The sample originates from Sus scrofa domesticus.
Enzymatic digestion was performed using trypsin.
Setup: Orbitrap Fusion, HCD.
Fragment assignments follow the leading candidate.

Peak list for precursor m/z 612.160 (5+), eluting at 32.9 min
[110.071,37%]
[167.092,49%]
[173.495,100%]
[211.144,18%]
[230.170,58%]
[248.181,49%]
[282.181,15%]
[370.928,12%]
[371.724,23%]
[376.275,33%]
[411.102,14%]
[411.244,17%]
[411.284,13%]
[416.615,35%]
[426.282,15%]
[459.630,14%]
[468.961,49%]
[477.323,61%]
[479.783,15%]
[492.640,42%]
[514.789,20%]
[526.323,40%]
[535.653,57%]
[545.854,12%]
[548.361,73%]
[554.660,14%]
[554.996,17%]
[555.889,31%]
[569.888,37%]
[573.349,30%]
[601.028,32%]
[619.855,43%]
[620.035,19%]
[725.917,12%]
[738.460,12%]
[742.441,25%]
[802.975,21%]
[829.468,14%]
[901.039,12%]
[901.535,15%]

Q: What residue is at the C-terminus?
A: It is lysine (K).

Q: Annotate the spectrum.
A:
- 110.071: immonium H
- 211.144: internal PL
- 230.170: whole tag
- 282.181: internal PLA
- 371.724: y4(2+)
- 376.275: y1
- 468.961: b6(3+)
- 477.323: y2
- 492.640: b7(3+)
- 514.789: y7(2+)
- 535.653: b8(3+)
- 548.361: y3
- 569.888: b4(2+)
- 573.349: b9(3+)
- 619.855: y9(2+)
- 738.460: b7(2+)
- 742.441: y4
- 802.975: b8(2+)
- 829.468: y5
- 901.039: b10-18(2+)
- 901.535: b10-17(2+)

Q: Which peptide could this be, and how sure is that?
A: (+229.16)-K(+229.16)K(+229.16)GHHEAELTPLAQSH(+57.02)ATK(+229.16)
Probability correct: 90%
Lower-ranked matches: nothing close

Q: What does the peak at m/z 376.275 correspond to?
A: The ion at m/z 376.275 is y1, corresponding to the last residue (K), charge 1+.

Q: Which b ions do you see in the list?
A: b4, b6, b7, b8 and b9.